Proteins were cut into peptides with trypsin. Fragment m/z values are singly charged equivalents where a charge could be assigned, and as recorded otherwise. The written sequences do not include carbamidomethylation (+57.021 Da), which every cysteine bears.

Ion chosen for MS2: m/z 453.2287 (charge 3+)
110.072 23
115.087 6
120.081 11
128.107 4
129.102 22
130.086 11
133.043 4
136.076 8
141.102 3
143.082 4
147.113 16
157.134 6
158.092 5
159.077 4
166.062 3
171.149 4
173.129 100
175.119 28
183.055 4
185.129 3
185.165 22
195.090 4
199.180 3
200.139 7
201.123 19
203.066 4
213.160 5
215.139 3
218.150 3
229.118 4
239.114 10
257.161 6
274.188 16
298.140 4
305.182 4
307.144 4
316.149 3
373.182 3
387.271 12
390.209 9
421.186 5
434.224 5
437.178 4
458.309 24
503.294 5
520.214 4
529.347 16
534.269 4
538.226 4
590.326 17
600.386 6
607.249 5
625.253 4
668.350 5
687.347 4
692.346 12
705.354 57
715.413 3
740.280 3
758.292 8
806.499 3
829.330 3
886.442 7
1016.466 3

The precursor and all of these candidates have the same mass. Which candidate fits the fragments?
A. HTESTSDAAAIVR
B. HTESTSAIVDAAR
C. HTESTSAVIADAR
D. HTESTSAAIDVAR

A, HTESTSDAAAIVR.

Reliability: 0.99
Assignments: 175.119 [y1+]; 458.309 [y4+]; 110.072 [immonium H]; 274.188 [y2+]; 529.347 [y5+]; 387.271 [y3+]; 239.114 [b2+]; 758.292 [b7+]; 257.161 [y2-NH3+]; 600.386 [y6+]; 158.092 [y1-NH3+]; 538.226 [b5-H2O+]; 625.253 [b6-H2O+]; 437.178 [b4-H2O+]; 740.280 [b7-H2O+]; 715.413 [y7+]; 829.330 [b8+]